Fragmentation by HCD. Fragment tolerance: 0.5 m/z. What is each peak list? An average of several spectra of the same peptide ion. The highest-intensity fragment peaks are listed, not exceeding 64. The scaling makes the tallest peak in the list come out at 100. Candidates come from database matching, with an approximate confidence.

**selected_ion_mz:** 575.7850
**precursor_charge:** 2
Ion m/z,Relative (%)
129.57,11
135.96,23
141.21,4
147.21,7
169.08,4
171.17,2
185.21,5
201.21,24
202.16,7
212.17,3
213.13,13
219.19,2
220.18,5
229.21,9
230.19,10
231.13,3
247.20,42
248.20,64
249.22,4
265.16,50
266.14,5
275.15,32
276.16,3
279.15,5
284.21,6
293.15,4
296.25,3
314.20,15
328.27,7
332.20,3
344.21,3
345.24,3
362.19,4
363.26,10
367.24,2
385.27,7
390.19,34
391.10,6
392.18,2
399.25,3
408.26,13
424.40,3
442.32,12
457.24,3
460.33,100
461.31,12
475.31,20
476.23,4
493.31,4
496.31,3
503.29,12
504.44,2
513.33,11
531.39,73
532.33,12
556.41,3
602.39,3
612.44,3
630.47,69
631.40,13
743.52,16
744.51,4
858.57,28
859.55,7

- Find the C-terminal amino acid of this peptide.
  It is lysine (K).

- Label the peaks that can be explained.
  147.21 y_1, 248.20 y_2, 363.26 y_3, 460.33 y_4, 531.39 y_5, 630.47 y_6, 743.52 y_7, 858.57 y_8, 293.15 b_2, 408.26 b_3, 230.19 y_2-H2O, 345.24 y_3-H2O, 442.32 y_4-H2O, 513.33 y_5-H2O, 612.44 y_6-H2O, 275.15 b_2-H2O, 390.19 b_3-H2O, 503.29 b_4-H2O, 602.39 b_5-H2O, 265.16 a_2, 493.31 a_4, 391.10 b_3-H2O M+1, 461.31 y_4 M+1, 504.44 b_4-H2O M+1, 532.33 y_5 M+1, 631.40 y_6 M+1, 744.51 y_7 M+1, 859.55 y_8 M+1

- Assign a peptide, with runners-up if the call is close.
  EYDIVAPDTK, probability 99%

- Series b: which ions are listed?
  b2 and b3.

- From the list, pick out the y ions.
  y1, y2, y3, y4, y5, y6, y7 and y8.

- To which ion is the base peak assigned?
  The ion y_4 accounts for m/z 460.33: the last 4 residues (PDTK), charge 1+.